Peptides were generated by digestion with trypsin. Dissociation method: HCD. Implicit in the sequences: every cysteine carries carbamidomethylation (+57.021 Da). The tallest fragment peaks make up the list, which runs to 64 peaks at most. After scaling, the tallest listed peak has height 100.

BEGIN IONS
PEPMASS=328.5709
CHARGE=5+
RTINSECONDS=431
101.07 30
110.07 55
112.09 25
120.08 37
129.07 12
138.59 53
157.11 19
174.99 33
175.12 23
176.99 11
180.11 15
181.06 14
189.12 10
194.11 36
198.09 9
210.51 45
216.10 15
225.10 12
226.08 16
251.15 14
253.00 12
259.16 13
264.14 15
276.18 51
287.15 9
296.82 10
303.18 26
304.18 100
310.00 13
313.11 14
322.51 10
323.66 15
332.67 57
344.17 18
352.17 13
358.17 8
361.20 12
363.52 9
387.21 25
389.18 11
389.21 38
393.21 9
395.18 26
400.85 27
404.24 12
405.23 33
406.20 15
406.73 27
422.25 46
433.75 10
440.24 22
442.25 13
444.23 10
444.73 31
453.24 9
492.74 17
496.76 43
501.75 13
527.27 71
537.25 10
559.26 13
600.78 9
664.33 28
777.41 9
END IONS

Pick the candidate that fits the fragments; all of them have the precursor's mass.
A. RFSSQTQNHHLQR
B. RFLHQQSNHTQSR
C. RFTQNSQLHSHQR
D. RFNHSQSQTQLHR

(C)
How many b and y ions does each candidate match? 3 for A, 2 for B, 13 for C and 3 for D.

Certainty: near certain, 99%
Ions assigned: 101.07 is Q immonium | 110.07 is H immonium | 112.09 is R-NH3 immonium | 120.08 is F immonium | 157.11 is y1-H2O | 175.12 is y1 | 194.11 is b3-H2O^2 | 198.09 is internal SQ-H2O | 216.10 is internal SQ | 225.10 is internal HS | 251.15 is internal LH | 264.14 is y4^2 | 276.18 is a2 | 287.15 is b2-NH3 | 303.18 is y2 | 304.18 is b2 | 323.66 is y5-H2O^2 | 332.67 is y5^2 | 387.21 is b3-H2O | 389.21 is y6^2 | 405.23 is b3 | 440.24 is y3 | 444.23 is y7-H2O^2 | 444.73 is y7-NH3^2 | 453.24 is y7^2 | 496.76 is y8^2 | 527.27 is y4 | 664.33 is y5 | 777.41 is y6